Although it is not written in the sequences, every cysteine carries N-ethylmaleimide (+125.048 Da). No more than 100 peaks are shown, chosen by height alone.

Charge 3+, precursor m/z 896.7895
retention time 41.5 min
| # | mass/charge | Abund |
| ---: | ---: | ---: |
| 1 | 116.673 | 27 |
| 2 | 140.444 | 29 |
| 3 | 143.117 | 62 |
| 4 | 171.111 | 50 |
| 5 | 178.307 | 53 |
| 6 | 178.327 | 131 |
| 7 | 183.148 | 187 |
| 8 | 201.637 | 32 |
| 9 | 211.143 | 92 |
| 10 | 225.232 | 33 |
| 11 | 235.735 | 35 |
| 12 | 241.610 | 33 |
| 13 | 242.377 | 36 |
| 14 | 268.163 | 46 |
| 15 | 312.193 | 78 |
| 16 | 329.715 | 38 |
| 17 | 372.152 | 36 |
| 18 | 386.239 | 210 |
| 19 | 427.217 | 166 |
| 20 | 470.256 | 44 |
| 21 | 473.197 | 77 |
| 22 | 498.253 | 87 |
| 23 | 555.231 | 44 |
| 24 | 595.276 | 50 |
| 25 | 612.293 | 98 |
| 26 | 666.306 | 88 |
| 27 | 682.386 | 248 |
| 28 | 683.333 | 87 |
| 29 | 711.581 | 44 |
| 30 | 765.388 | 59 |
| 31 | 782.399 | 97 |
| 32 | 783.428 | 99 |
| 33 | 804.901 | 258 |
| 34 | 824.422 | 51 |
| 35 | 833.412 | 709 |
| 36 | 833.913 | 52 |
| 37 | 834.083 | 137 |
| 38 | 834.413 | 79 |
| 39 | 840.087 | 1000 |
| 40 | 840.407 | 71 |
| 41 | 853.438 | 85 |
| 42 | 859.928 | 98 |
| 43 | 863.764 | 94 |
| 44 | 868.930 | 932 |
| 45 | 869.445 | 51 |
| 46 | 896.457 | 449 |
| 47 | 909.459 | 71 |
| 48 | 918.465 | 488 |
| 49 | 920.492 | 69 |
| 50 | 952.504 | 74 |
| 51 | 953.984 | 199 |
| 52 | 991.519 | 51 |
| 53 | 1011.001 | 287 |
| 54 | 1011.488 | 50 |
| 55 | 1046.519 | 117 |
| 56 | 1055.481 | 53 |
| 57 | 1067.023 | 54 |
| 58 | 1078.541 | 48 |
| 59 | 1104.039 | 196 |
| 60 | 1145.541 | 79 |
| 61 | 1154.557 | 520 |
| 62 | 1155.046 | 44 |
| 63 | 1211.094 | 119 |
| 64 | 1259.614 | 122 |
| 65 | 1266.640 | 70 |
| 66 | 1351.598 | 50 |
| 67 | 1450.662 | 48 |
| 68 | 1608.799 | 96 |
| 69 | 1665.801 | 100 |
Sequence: VAPITDANAVAGPSGTSTSAHTPAQPAAK
Reliability: 0.99
Competing matches: -
Mods: none; Molecular formula: C114H186N34O41; Monoisotopic mass: 2687.3515 Da; Error: -1.8 ppm; Bond coverage: 18 of 28; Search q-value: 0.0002; Measured neutral mass: 2687.347 Da; Order not fixed by the main ion series: P13-T16, S17-S19, P23-Q25, P26-K29
Peak assignments:
ion	m/z
a2	143.117
b2	171.111
internal-PI-28	183.148
internal-PI	211.143
b3	268.163
internal-PIT	312.193
internal-DANA	372.152
y4	386.239
internal-PITD	427.217
internal-PITDA	498.253
internal-PITDAN	612.293
y7	682.386
b8	782.399
y8	783.428
y17(2+)	804.901
y18(2+)	833.412
y18(2+)+i	833.913
y18(2+)+2i	834.413
y27(3+)	840.087
b9	853.438
y19-18(2+)	859.928
y28(3+)	863.764
y19(2+)	868.930
y20-18(2+)	909.459
y20(2+)	918.465
y9	920.492
b10	952.504
y21(2+)	953.984
y10	991.519
y22(2+)	1011.001
y23(2+)	1046.519
y24(2+)	1104.039
y25-18(2+)	1145.541
y25(2+)	1154.557
y26(2+)	1211.094
y27(2+)	1259.614
y13	1266.640
y17	1608.799
y18	1665.801

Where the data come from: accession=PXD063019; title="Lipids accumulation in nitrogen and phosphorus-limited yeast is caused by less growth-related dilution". The study covers Yarrowia lipolytica and Rhodotorula toruloides. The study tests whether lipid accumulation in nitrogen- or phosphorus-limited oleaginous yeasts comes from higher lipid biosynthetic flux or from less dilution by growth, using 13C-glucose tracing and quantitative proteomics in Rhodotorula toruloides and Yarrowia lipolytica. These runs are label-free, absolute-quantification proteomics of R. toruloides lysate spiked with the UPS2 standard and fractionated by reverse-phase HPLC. Conditions of this sample: strain: IFO0880; material: cells; method: label-free data-dependent acquisition, Orbitrap Fusion Lumos. The peptides result from digestion with trypsin. Fragmentation method: HCD.